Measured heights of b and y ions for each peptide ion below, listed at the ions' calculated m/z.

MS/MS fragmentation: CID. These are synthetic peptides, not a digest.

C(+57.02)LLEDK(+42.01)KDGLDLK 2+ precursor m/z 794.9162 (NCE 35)
260.197/40.0 "y2"|274.122/10.0 "b2"|375.224/8.0 "y3"|387.206/33.0 "b3"|394.729/5.0 "y7^2"|401.194/4.0 "b6^2"|465.242/2.0 "b7^2"|479.782/2.0 "y8^2"|488.308/8.0 "y4"|516.249/26.0 "b4"|
522.755/7.0 "b8^2"|537.295/3.0 "y9^2"|545.329/45.0 "y5"|551.266/8.0 "b9^2"|601.817/24.0 "y10^2"|631.276/15.0 "b5"|658.359/40.0 "y11^2"|660.356/26.0 "y6"|665.321/39.0 "b11^2"|714.901/26.0 "y12^2"|
721.863/23.0 "b12^2"|788.451/3.0 "y7"|801.381/7.0 "b6"|929.476/14.0 "b7"|958.557/41.0 "y8"|1044.503/53.0 "b8"|1073.584/47.0 "y9"|1101.525/9.0 "b9"|1202.626/43.0 "y10"|1214.609/12.0 "b10"|
1315.710/25.0 "y11"|1329.635/100.0 "b11"|1428.794/2.0 "y12"|1442.720/25.0 "b12"

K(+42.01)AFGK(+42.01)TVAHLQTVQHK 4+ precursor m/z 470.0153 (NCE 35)
142.589/2.0 "y2^2"|147.113/3.0 "y1"|239.803/1.0 "b6^3"|242.150/14.0 "b2"|256.153/1.0 "y4^2"|284.172/2.0 "y2"|285.168/2.0 "y7^3"|306.677/2.0 "y5^2"|308.676/10.0 "b5^2"|330.854/1.0 "y8^3"|
342.191/3.0 "b9^3"|354.533/4.0 "y9^3"|359.200/18.0 "b6^2"|370.706/4.0 "y6^2"|379.885/4.0 "b10^3"|387.556/8.0 "y10^3"|389.218/13.0 "b3"|408.734/4.0 "b7^2"|412.230/10.0 "y3"|421.239/12.0 "y11^3"|
427.248/11.0 "y7^2"|444.253/8.0 "b8^2"|446.240/7.0 "b4"|456.254/16.0 "b12^3"|477.940/3.0 "y12^3"|489.277/5.0 "b13^3"|495.778/17.0 "y8^2"|496.948/6.0 "y13^3"|511.299/7.0 "y4"|512.782/5.0 "b9^2"|
531.296/73.0 "y9^2"|545.970/55.0 "y14^3"|569.324/12.0 "b10^2"|577.649/9.0 "b15^3"|580.830/30.0 "y10^2"|612.346/11.0 "y5"|616.345/14.0 "b5"|631.354/100.0 "y11^2"|633.354/6.0 "b11^2"|683.878/7.0 "b12^2"|
716.407/3.0 "y12^2"|717.393/6.0 "b6"|740.405/3.0 "y6"|744.918/3.0 "y13^2"|816.461/1.0 "b7"|853.489/2.0 "y7"

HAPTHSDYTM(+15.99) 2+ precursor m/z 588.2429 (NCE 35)
166.053/7.7 "y1"|209.103/11.5 "b2"|267.101/48.1 "y2"|373.664/11.5 "b7^2"|385.145/3.8 "y6^2"|407.204/5.8 "b4"|430.164/48.1 "y3"|455.196/21.2 "b8^2"|484.195/15.4 "y8^2"|505.720/100.0 "b9^2"|
519.714/3.8 "y9^2"|544.263/53.9 "b5"|545.191/28.9 "y4"|631.295/17.3 "b6"|632.223/34.6 "y5"|746.322/48.1 "b7"|769.282/26.9 "y6"|909.385/69.2 "b8"|967.383/15.4 "y8"|1010.433/65.4 "b9"|
1038.420/3.8 "y9"

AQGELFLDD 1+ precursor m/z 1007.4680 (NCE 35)
386.167/1.0 "b4"|499.251/9.0 "b5"|509.224/10.0 "y4"|622.308/11.0 "y5"|646.320/44.0 "b6"|751.351/3.0 "y6"|759.404/74.0 "b7"|808.372/30.0 "y7"|874.430/100.0 "b8"|936.431/6.0 "y8"

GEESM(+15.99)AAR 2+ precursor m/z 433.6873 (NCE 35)
175.119/23.0 "y1"|187.071/56.0 "b2"|232.618/1.0 "y4^2"|246.156/20.0 "y2"|276.134/1.0 "y5^2"|316.114/17.0 "b3"|317.193/34.0 "y3"|340.655/43.0 "y6^2"|403.146/12.0 "b4"|405.177/10.0 "y7^2"|
464.229/17.0 "y4"|550.181/15.0 "b5"|551.261/80.0 "y5"|621.218/9.0 "b6"|680.303/100.0 "y6"|692.256/21.0 "b7"

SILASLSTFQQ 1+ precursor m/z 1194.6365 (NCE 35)
422.203/2.4 "y3"|472.277/6.0 "b5"|523.251/9.6 "y4"|585.361/16.9 "b6"|610.283/32.5 "y5"|672.393/13.3 "b7"|723.367/7.2 "y6"|773.440/10.8 "b8"|810.399/31.3 "y7"|881.436/18.1 "y8"|
920.509/30.1 "b9"|994.520/24.1 "y9"|1048.567/100.0 "b10"